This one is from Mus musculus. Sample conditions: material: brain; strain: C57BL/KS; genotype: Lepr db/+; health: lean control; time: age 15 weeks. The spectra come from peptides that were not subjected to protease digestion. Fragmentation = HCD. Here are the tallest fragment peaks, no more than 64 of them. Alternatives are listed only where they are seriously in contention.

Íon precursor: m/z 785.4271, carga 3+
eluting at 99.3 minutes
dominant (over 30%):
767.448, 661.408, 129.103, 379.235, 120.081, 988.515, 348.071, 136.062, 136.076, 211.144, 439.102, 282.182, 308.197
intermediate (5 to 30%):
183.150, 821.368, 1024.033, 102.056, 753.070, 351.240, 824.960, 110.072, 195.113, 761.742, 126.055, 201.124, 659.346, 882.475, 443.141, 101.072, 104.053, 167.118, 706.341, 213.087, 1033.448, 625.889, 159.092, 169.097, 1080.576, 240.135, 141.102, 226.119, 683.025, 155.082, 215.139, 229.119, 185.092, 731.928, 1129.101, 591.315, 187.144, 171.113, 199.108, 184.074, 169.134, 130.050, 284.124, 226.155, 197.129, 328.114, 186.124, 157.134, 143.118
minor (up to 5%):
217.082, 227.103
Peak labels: 625.889 -> y12^2 | 661.408 -> y13^2 | 767.448 -> y15^2 | 824.960 -> y16^2 | 882.475 -> y17^2 | 988.515 -> y19^2 | 1024.033 -> y20^2 | 683.025 -> y20^3 | 1080.576 -> y21^2 | 1129.101 -> y22^2 | 753.070 -> y22^3 | 195.113 -> b2 | 308.197 -> b3 | 379.235 -> b4 | 591.315 -> b6 | 706.341 -> b7 | 821.368 -> b8 | 1033.448 -> b10 | 167.118 -> a2 | 351.240 -> a4 | 141.102 -> internal-AP-CO | 169.097 -> internal-AP | 183.150 -> internal-PL-CO | 185.092 -> internal-PD-CO | 211.144 -> internal-PL | 213.087 -> internal-PD | 240.135 -> internal-APA | 282.182 -> internal-PLA | 284.124 -> internal-APD | 328.114 -> internal-PDD | 443.141 -> internal-PDDD | 101.072 -> immonium Q
Sequence: PPLAPDDDPDAPAAQLARALLRA (confidence 90%)
Molecular formula: C103H168N30O33
Precursor error: +8.7 ppm
Share of listed intensity explained: 58%
Backbone bonds with an ion: 9 of 22
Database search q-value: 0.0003
Observed mass: 2353.259 Da
Stretches of unproven order: P5-D6, P9-D10, P12-A23